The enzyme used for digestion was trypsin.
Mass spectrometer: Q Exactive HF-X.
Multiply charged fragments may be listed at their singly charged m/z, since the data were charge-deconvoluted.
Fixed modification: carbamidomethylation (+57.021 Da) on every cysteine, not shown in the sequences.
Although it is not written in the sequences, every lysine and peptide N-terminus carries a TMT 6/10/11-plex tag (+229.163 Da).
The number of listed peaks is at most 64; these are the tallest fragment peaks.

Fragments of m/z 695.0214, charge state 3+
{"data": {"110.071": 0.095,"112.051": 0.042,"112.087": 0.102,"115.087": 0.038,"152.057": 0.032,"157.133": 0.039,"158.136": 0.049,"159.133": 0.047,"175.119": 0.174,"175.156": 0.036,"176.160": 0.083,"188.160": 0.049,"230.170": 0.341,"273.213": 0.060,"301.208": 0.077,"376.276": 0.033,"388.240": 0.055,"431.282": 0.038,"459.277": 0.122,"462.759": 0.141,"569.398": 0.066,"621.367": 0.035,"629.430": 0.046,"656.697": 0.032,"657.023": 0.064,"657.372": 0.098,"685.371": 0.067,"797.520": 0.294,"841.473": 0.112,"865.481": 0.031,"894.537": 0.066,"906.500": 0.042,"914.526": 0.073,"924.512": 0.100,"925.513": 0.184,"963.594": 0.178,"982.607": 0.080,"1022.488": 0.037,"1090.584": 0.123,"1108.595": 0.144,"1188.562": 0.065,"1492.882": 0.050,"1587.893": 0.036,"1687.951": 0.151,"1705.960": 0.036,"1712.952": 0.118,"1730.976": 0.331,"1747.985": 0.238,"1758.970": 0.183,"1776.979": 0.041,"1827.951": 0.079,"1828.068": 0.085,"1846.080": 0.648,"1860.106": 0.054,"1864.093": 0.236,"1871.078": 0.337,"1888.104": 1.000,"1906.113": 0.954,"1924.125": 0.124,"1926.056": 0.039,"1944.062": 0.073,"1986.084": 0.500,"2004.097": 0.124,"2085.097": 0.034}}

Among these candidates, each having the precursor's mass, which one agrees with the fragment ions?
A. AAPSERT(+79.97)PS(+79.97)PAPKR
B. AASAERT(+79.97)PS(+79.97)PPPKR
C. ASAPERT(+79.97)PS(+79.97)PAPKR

The answer is C, ASAPERT(+79.97)PS(+79.97)PAPKR. For the b and y ions, the match counts are 7 for A, 4 for B and 9 for C.

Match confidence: 99%
Fragment matches: tag ion (230.170), y(5) (797.520), y(7)-H3PO4 (963.594), y(1) (175.119), b(7)-H3PO4 2+ (462.759), b(3) (459.277), b(6) (841.473), immonium R-NH3 (112.087), b(7)-H3PO4 (924.512), b(1) (301.208), b(5) (685.371), b(9)-H3PO4 (1188.562), a(1) (273.213), b(2) (388.240), y(3) (629.430), a(3) (431.282), b(7) (1022.488)